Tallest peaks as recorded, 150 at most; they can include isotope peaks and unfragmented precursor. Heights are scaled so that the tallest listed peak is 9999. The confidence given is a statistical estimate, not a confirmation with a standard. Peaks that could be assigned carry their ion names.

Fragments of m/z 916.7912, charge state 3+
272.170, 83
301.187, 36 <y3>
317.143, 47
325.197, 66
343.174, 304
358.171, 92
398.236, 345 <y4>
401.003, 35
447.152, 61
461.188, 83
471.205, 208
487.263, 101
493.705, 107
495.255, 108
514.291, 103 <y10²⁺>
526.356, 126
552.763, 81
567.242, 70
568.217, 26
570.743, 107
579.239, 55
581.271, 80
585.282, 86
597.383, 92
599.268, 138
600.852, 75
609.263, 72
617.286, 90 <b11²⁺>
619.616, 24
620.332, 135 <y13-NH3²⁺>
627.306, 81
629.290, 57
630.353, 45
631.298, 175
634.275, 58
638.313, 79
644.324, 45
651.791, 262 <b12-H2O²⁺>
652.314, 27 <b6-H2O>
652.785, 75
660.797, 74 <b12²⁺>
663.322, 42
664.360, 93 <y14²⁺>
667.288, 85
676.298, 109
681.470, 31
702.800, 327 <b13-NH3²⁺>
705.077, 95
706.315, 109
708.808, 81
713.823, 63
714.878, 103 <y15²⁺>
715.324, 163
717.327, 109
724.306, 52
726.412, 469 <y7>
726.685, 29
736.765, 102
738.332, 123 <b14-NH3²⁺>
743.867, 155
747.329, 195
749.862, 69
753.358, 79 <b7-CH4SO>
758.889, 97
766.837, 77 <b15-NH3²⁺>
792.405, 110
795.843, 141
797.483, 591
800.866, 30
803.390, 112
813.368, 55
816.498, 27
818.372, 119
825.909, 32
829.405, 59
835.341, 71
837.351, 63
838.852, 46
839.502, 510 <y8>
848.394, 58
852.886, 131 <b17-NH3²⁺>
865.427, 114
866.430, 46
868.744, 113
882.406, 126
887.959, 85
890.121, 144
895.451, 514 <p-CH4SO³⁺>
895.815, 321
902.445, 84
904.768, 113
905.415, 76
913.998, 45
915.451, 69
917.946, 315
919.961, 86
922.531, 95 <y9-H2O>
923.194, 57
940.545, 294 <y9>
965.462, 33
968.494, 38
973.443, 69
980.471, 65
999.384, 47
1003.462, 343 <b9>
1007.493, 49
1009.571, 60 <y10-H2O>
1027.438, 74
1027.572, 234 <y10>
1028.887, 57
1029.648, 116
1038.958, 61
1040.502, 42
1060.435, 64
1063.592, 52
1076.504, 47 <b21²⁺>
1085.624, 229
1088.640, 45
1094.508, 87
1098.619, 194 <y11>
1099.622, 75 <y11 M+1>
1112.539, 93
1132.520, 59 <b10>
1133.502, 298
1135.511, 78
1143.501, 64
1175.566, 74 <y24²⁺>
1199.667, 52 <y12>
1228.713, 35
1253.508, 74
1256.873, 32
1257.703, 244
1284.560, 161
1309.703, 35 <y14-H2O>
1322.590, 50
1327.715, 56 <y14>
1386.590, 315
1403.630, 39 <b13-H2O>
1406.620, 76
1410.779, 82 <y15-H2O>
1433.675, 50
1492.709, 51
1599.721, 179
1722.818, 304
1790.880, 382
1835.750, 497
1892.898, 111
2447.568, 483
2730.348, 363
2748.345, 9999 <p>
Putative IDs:
#1 NQRPSSM[+15.9949]VSETSTAGTASTLEAKPGPK - 90%
Modifications: oxidation on M7
Theoretical neutral mass: 2747.3396 Da
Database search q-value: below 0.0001
Protein match: Pleckstrin homology domain-containing family A member 7 (PLEKHA7, Q6IQ23)
Taxon: Homo sapiens
Precursor neutral mass: 2747.352 Da
Order not shown by the fragments: N1-R3, P4-S9, A14-G15, A22-K23, G25-K27

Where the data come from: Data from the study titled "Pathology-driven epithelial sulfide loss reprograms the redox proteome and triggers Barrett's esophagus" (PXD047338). The biological source of the sample is Homo sapiens. Conditions of this sample: material: esophageal biopsy. The peptides result from digestion with trypsin. Instrument: timsTOF Pro 2.